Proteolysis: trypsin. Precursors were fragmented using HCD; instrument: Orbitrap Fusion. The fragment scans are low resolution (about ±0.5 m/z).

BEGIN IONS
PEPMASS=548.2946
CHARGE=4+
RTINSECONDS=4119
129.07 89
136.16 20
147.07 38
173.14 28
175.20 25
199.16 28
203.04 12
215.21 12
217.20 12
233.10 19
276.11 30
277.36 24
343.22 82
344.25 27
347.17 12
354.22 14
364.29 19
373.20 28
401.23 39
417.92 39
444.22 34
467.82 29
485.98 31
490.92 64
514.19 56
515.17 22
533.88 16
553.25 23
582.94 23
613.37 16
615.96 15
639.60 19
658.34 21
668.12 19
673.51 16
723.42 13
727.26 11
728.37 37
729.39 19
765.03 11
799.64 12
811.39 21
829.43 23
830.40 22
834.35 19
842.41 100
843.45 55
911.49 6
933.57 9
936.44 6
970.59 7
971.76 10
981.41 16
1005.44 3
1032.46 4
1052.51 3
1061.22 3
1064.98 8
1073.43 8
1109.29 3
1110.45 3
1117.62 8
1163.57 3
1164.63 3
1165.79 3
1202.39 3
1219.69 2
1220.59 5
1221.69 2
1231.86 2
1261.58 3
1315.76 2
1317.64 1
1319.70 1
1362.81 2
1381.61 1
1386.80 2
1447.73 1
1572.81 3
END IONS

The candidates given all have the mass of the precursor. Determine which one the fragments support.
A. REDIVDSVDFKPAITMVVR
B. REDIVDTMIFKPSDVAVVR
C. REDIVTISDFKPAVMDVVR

B, that is, REDIVDTMIFKPSDVAVVR. Matched fragment ions of the b and y series: 12 for A, 20 for B and 9 for C.

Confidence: 0.99
Assigned peaks:
- y1, 175.20
- y4, 444.22
- y6, 658.34
- y8, 842.41
- y9, 970.59
- y9++, 485.98
- y10, 1117.62
- y11++, 615.96
- b3, 401.23
- b4, 514.19
- b5, 613.37
- b6, 728.37
- b7, 829.43
- b9, 1073.43
- b10, 1220.59
- y7-H2O, 727.26
- b7-H2O, 811.39
- a1, 129.07
- y3 or a3, 373.20
- b4 isotope, 515.17
- b6 isotope, 729.39
- y8 isotope, 843.45
- b10 isotope, 1221.69